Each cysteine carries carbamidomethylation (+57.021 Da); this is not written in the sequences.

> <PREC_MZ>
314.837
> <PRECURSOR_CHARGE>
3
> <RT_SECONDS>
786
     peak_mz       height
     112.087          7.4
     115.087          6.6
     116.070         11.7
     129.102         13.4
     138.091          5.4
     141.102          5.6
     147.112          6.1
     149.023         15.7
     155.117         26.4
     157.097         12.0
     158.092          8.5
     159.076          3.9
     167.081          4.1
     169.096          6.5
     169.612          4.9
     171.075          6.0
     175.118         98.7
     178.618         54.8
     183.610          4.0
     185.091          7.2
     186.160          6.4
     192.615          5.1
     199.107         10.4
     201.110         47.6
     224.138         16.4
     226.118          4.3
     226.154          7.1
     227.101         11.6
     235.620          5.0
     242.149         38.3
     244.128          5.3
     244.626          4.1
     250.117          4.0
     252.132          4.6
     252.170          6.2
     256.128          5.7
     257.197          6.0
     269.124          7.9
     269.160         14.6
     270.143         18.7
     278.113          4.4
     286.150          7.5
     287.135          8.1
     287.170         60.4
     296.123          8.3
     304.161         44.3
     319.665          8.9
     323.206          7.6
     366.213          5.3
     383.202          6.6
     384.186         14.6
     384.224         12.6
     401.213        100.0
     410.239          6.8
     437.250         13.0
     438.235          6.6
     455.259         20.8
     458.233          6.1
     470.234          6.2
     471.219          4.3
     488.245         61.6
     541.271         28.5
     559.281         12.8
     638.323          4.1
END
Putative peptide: AAGALAEPSR, probability 90%
Modified residues: none | Molecular formula: C39H67N13O14 | Calculated mass: 941.4930 Da | Share of listed intensity explained: 33% | Cleavages seen: 3 of 9 | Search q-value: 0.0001 | Observed mass: 941.489 Da | Residues whose order the peaks leave open: A1-L5, E7-S9
Peaks accounted for: y1 = 175.12; y4 = 488.25; int GAL = 242.15; y5-H2O = 541.27; b6 = 455.26; b6-H2O = 437.25; y5 = 559.28; b5 = 384.22; y1-NH3 = 158.09; imm(R-NH3) = 112.09; a2 = 115.09; y4-H2O = 470.23; b5-H2O = 366.21; y4-H2O^2 = 235.62; y4-NH3 = 471.22; y4^2 = 244.63

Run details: Species in the dataset: Mycobacterium tuberculosis and Homo sapiens. Recorded for this sample: extract: FASP tryptic digest. Protein cleavage by trypsin. Measured on Q Exactive (HCD).